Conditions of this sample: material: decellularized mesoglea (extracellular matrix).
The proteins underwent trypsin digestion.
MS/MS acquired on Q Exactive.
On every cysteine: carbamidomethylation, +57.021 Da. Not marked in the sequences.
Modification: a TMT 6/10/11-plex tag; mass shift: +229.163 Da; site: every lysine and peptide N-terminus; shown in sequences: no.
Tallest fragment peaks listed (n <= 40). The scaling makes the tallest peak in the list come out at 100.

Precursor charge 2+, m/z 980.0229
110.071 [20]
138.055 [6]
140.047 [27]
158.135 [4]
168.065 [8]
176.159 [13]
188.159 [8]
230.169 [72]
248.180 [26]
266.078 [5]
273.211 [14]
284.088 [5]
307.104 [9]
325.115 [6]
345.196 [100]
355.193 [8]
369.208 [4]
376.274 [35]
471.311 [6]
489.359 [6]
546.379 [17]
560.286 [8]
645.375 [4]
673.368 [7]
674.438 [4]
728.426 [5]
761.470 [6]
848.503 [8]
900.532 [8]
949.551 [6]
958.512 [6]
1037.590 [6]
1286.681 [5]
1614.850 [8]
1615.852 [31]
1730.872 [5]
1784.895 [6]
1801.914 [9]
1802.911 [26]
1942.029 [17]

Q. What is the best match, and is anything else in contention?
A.
* N[Deamidated]GGTISSYTSSQGLK	99%

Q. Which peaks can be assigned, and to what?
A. 376.274 (y1) | 489.359 (y2) | 546.379 (y3) | 674.438 (y4) | 761.470 (y5) | 848.503 (y6) | 949.551 (y7) | 1286.681 (y10) | 1614.850 (y14) | 345.196 (b1) | 560.286 (b4) | 673.368 (b5) | 645.375 (a5) | 230.169 (cleaved tag)

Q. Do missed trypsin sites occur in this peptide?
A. Missed sites: 0.